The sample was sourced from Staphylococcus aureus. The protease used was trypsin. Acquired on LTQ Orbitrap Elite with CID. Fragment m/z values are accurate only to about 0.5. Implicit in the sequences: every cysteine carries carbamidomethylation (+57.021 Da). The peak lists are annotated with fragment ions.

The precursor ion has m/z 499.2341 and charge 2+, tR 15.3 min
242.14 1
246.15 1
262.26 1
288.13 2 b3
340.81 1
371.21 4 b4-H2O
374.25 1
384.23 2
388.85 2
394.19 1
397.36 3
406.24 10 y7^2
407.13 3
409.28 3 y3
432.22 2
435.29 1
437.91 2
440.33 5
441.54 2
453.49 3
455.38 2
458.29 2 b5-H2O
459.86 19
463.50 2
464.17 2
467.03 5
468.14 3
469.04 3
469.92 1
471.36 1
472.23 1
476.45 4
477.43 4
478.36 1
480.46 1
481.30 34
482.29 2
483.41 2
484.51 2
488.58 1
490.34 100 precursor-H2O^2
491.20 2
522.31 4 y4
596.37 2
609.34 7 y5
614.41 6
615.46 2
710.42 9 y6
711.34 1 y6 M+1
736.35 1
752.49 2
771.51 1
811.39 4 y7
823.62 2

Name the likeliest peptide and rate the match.
  DATTSLM[Oxidation]SR - high, 99%